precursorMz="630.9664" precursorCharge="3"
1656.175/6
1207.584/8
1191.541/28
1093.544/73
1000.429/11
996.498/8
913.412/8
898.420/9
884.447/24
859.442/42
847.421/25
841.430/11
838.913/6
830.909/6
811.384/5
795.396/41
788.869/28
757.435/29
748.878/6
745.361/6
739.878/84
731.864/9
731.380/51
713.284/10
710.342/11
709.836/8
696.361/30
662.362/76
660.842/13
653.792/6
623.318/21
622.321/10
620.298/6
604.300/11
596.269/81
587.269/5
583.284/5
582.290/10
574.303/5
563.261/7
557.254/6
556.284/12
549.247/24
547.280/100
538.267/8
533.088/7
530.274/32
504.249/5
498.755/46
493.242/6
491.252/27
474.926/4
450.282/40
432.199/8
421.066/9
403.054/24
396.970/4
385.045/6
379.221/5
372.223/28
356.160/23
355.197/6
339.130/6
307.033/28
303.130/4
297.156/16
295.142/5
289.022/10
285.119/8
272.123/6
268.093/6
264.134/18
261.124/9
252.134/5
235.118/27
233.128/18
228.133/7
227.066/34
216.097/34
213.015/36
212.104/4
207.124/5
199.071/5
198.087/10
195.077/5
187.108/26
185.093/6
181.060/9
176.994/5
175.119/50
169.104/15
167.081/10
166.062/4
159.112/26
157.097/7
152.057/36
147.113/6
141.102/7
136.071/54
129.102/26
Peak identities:
mz,ion
547.28,y9-H3PO4++
739.88,y13-H3PO4++
596.27,y9++
662.36,y5
1093.54,y9-H3PO4
731.38,y6-H3PO4
175.12,y1
498.76,y8-H3PO4++
859.44,y7-H3PO4
450.28,y3
216.10,int. SQ
696.36,y12-H3PO4++
788.87,y13++
1191.54,y9
235.12,int. PH
187.11,b2
159.11,a2
847.42,y15-H3PO4++
297.16,b3-H2O
660.84,y11-H3PO4++
604.30,y10-H3PO4++
710.34,y11++ 13C
198.09,int. SQ-H2O
1207.58,y10-H3PO4
709.84,y11++
285.12,int. SQS-H2O
996.50,y8-H3PO4
228.13,int. LN
745.36,y12++
207.12,int. PH-CO
587.27,y9-H2O++
303.13,int. SQS
212.10,int. NP
Peptide call: VSQSALNPHQS[Phospho]PDFKR, very high, 99%
Elemental formula: C78H124N25O28P | Precursor error: -0.6 ppm | Explained intensity: 53% | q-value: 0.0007 | Neutral mass: 1889.877 Da | Order not shown by the fragments: V1-S2, L6-N7, P8-S11, P12-D13, F14-K15

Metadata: The sample was obtained from Homo sapiens. Sample conditions: strain: Nalm-6; material: leukaemia cells isolated from co-culture; health: acute lymphoblastic leukaemia; medium: RPMI 1640 with 10% FBS; extract: phosphopeptides (TiO2 enrichment). Proteolytic enzyme: trypsin. Recorded on Q Exactive.